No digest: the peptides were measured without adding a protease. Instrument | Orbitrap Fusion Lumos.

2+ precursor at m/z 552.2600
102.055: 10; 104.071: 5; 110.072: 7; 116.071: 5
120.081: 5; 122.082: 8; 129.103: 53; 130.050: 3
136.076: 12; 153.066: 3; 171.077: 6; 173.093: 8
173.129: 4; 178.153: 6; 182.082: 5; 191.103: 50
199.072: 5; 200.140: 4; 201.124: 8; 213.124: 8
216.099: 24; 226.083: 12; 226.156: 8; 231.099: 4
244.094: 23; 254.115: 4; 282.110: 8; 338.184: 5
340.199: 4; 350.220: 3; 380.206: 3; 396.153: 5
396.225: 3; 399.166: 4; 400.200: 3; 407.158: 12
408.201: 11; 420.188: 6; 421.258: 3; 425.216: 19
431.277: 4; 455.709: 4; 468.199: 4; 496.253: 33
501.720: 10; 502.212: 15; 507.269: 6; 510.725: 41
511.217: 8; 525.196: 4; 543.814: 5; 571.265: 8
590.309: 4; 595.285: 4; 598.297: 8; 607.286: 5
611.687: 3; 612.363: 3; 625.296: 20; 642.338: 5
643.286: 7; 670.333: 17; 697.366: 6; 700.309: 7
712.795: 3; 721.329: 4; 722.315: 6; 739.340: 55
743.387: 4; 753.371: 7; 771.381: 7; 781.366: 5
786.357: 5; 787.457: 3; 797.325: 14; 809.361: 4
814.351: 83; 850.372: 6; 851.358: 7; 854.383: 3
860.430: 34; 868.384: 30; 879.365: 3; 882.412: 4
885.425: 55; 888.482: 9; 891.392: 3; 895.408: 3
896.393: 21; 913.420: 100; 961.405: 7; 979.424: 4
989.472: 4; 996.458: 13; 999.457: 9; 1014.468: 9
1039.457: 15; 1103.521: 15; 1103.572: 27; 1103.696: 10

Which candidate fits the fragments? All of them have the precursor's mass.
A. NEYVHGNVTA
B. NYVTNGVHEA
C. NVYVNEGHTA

It's A: NEYVHGNVTA. The b and y ion matches total 12 for A, 3 for B and 4 for C.

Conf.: 0.99
Labelled peaks:
102.055	imm. E
110.072	imm. H
136.076	imm. Y
173.093	y2-H2O
191.103	y2
216.099	a2
226.083	b2-H2O
244.094	b2
399.166	b7-NH3^2
400.200	int(YVH)
407.158	b3
408.201	int(VHGN)
598.297	y6
643.286	b5
697.366	y7
700.309	b6
786.357	a7
797.325	b7-NH3
814.351	b7
860.430	y8
885.425	a8
895.408	b8-H2O
896.393	b8-NH3
913.420	b8
989.472	y9
996.458	b9-H2O
1014.468	b9
1103.521	precursor